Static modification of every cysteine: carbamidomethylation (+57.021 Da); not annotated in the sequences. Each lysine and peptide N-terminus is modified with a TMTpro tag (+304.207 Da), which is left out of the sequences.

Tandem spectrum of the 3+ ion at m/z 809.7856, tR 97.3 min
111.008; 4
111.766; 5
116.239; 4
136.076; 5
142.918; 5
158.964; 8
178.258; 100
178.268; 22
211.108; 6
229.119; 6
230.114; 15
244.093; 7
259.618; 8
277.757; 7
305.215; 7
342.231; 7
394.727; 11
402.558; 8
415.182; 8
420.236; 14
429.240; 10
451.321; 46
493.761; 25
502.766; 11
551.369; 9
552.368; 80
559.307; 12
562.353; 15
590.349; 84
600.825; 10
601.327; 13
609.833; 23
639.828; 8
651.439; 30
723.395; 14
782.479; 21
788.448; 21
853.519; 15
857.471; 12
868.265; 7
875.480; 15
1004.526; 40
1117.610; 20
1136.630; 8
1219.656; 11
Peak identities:
  590.349 b3
  552.368 y2
  451.321 y1
  1004.526 b7
  651.439 y3
  788.448 b5
  782.479 y4
  1117.610 b8
  562.353 a3
  875.480 b6
  853.519 y5
  230.114 int. TQ
  857.471 b6-H2O
  415.182 int. PTSE
  305.215 cleaved tag
  229.119 int. VE
  211.108 int. VE-H2O
Proposed peptides:
1. DGLPTSELTQVEAMVTK: firm
Mods: only the fixed ones
Molecular formula: C93[13C]14H181N21[15N]4O35S
Monoisotopic mass: 2426.3224 Da
Intensity explained: 54%
Protein: Neuferricin (Cyb5d2, Q5SSH8)
Residues: 141-157
Observed mass: 2426.335 Da
Residues whose order the peaks leave open: D1-L3, P4-T5, T9-E12

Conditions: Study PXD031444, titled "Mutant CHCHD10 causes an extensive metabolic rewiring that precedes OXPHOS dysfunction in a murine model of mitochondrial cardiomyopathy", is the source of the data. The sample derives from Mus musculus. Experimental condition: material: heart. The protease used was trypsin. Instrument: Orbitrap Fusion Lumos; fragmentation: HCD.